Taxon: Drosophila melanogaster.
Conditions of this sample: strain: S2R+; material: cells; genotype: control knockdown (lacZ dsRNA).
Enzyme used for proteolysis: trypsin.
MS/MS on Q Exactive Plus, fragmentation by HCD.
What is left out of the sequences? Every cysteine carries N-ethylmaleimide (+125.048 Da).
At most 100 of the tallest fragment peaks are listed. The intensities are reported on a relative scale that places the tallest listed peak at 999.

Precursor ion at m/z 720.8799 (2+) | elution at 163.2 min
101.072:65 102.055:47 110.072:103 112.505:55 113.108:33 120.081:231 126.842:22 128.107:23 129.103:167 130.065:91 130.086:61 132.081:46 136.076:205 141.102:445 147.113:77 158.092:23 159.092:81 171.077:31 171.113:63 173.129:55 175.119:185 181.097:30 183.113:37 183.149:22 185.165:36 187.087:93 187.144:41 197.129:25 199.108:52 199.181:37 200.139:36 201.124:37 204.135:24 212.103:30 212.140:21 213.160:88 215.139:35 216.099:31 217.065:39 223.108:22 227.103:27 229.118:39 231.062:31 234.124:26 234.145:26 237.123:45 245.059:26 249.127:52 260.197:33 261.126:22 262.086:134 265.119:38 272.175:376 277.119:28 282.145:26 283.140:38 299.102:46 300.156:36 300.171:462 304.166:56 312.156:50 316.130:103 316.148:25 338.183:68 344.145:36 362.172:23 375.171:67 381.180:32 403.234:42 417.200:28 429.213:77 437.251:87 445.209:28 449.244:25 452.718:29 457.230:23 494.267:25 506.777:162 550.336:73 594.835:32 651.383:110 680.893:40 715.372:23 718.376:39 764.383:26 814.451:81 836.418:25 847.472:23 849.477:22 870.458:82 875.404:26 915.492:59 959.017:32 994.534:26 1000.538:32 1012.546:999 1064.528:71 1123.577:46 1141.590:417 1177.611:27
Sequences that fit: {"IWEPTYTIVYR": "99%"}
Modified residues: none
Molecular formula: C70H101N15O18
Monoisotopic mass: 1439.7449 Da
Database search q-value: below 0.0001
Protein: E3 ubiquitin-protein ligase Ufd4 (Ufd4, Q9VL06)
Residues: 2073-2083
Species: Drosophila melanogaster
Assignments:
- y1+, 175.119
- y2+, 338.183
- y3+, 437.251
- y4+, 550.336
- y5+, 651.383
- y6+, 814.451
- y7+, 915.492
- y8+, 1012.546
- y8++, 506.777
- y9+, 1141.590
- b2+, 300.171
- b3+, 429.213
- y1-NH3+, 158.092
- y7-H2O++, 449.244
- y8-H2O+, 994.534
- y9-H2O+, 1123.577
- a2+, 272.175
- internal PT-CO, 171.113
- internal PT-H2O, 181.097
- internal IV-CO, 185.165
- internal TI-CO, 187.144
- internal TI-H2O, 197.129
- internal PT, 199.108
- internal IV, 213.160
- internal TI, 215.139
- internal EP, 227.103
- internal TY-CO, 237.123
- internal TY, 265.119
- internal WE, 316.130
- internal PTY, 362.172
- Imm-E, 102.055
- Imm-Y, 136.076
- Imm-W, 159.092